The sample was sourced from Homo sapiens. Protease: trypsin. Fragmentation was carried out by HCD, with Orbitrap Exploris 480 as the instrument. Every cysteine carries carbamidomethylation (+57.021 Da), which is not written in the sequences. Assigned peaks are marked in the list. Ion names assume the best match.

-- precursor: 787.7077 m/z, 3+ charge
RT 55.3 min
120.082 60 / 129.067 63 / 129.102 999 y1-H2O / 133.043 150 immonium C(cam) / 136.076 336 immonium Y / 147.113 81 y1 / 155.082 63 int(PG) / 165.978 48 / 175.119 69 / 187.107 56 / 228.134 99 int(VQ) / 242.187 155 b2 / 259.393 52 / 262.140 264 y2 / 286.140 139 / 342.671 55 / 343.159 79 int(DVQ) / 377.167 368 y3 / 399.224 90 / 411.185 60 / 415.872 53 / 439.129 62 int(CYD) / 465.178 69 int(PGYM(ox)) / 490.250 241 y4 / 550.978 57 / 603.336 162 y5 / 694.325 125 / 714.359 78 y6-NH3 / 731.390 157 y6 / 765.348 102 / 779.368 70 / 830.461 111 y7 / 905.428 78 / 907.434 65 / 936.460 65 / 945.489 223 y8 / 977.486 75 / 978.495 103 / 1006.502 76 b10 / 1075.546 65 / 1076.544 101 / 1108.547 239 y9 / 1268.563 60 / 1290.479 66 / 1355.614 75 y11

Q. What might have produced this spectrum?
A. IKPGYM(ox)GTAASCYDVQIIDDK, 0.98

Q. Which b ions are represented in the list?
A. b2 and b10.

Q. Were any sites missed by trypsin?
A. None present.